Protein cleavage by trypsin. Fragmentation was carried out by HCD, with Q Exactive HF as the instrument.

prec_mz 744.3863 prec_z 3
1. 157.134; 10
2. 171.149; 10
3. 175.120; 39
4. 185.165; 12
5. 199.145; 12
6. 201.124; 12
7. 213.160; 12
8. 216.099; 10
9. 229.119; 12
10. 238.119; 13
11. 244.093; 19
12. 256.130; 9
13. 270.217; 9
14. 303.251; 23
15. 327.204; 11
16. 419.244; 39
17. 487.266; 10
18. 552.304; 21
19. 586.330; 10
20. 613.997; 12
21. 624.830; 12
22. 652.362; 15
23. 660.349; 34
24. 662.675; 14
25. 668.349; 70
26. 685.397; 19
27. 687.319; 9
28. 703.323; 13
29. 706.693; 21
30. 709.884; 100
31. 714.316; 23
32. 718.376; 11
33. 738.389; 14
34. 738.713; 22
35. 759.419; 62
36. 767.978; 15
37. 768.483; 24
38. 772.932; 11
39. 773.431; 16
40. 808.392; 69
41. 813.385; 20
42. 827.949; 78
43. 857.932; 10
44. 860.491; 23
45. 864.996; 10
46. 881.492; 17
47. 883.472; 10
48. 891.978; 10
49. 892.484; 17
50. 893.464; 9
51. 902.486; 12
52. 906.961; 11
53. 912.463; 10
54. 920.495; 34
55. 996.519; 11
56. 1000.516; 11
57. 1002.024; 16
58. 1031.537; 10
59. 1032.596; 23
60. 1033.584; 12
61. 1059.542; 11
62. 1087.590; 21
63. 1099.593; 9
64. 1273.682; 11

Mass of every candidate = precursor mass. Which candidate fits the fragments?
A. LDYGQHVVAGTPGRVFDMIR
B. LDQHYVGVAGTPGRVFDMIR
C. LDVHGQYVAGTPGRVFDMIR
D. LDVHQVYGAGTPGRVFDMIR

Which one? A, LDYGQHVVAGTPGRVFDMIR. Tally of matched b and y ions: 16 for A, 12 for B, 11 for C and 9 for D.

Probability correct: 99%
Marked peaks:
ion	m/z
int. VV-CO	171.149
y1+	175.120
int. VV	199.145
a2+	201.124
b2+	229.119
int. GTP-H2O	238.119
int. GTP	256.130
int. VVAG	327.204
y3+	419.244
y17+++	613.997
y11++	624.830
y12++	660.349
y18+++	668.349
y19+++	706.693
y13++	709.884
b6+	714.316
precursor-H2O+++	738.389
precursor-NH3+++	738.713
y14++	759.419
b7+	813.385
y15++	827.949
y16-NH3++	883.472
y16++	891.978
y16++ M+1	892.484
b17++	906.961
b8+	912.463
y17++	920.495
y18++	1002.024
y19++	1059.542